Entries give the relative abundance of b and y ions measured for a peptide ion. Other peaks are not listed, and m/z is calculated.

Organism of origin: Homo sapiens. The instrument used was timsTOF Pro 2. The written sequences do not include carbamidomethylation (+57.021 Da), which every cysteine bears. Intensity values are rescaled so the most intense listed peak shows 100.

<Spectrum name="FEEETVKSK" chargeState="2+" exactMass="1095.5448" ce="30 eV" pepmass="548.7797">
<masses>277.118 362.240 461.308 535.203 562.356 691.398 820.441 949.484</masses>
<heights>100.0 71.8 92.4 54.2 64.1 29.0 56.5 48.9</heights>
<ion>"b2" "y3" "y4" "b4" "y5" "y6" "y7" "y8"</ion>
</Spectrum>

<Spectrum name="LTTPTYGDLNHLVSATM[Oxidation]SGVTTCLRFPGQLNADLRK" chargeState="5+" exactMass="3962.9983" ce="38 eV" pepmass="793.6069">
<masses>416.298 514.287 531.325 556.315 602.362 629.849 677.350 713.372 716.405 756.888 764.441 829.489 842.931 844.457 849.399 894.981 945.504 957.548 959.964 962.483 988.475 995.039 1023.549 1067.065 1111.622 1140.583 1226.625 1258.690 1270.141 1319.676 1376.218</masses>
<heights>41.2 25.9 15.5 17.9 2.9 30.6 24.4 26.4 34.4 35.0 25.4 19.7 32.1 22.8 7.3 29.0 100.0 17.6 26.7 25.9 26.7 14.5 40.4 42.7 9.8 5.7 5.4 21.2 12.4 20.7 17.6</heights>
<ion>"y3" "b5" "y4" "y10(2+)" "y5" "y11(2+)" "b6" "b13(2+)" "y6" "b14(2+)" "y13(2+)" "y7" "b16(2+)" "y14(2+)" "b8" "y15(2+)" "y16(2+)" "y8" "b18(2+)" "b9" "b19(2+)" "y17(2+)" "y18(2+)" "y19(2+)" "y10" "y20(2+)" "y22(2+)" "y11" "y23(2+)" "y24(2+)" "y25(2+)"</ion>
</Spectrum>

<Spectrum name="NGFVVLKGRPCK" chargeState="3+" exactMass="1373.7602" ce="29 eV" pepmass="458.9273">
<masses>307.143 309.163 319.140 373.211 404.196 429.753 479.287 517.277 528.821 534.819 560.297 602.355 614.835 617.319 630.361 630.866 745.414 858.498 957.566 1056.635 1068.631</masses>
<heights>22.5 34.5 35.1 52.2 23.9 62.4 51.7 24.4 84.8 2.8 5.6 30.6 24.2 64.1 21.1 100.0 98.3 75.0 40.7 26.1 20.2</heights>
<ion>"y2" "y5(2+)" "b3" "y6(2+)" "y3" "y7(2+)" "y8(2+)" "b5" "y9(2+)" "b10(2+)" "y4" "y10(2+)" "b11(2+)" "y5" "b6" "y11(2+)" "y6" "y7" "y8" "y9" "b10"</ion>
</Spectrum>

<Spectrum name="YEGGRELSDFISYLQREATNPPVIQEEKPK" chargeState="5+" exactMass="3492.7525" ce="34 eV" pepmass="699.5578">
<masses>244.166 293.113 372.261 446.712 501.303 504.225 534.308 577.759 582.835 630.346 634.301 639.856 677.817 758.404 871.488 892.416 970.557 1007.443 1022.492 1058.011 1067.609 1070.573 1108.535 1114.089 1154.511 1164.662 1165.556 1170.632</masses>
<heights>31.9 68.1 48.3 86.3 64.3 82.4 52.2 49.4 100.0 33.0 68.1 50.0 7.7 51.1 48.9 28.0 37.9 64.8 5.5 52.7 57.1 79.1 59.9 37.4 29.7 5.5 56.6 6.6</heights>
<ion>"y2" "b2" "y3" "b8(2+)" "y4" "b9(2+)" "y9(2+)" "b10(2+)" "y10(2+)" "y5" "b11(2+)" "y11(2+)" "b12(2+)" "y6" "y7" "b8" "y8" "b9" "b17(2+)" "b18(2+)" "y9" "y18(2+)" "b19(2+)" "y19(2+)" "b10" "y10" "b20(2+)" "y20(2+)"</ion>
</Spectrum>

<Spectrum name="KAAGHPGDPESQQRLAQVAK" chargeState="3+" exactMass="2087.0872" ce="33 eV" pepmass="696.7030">
<masses>328.198 465.257 480.730 524.246 562.310 564.828 677.875 734.358 812.426 880.956 886.445 909.466 935.980 960.453 971.498 980.503 1047.485</masses>
<heights>60.9 26.7 39.1 50.2 20.0 4.9 100.0 60.9 60.0 55.6 35.1 11.6 42.2 29.3 12.4 41.8 27.6</heights>
<ion>"b4" "b5" "b10(2+)" "b11(2+)" "b6" "y10(2+)" "y12(2+)" "b8" "y15(2+)" "y16(2+)" "b17(2+)" "y17(2+)" "b18(2+)" "b10" "b19(2+)" "y19(2+)" "b11"</ion>
</Spectrum>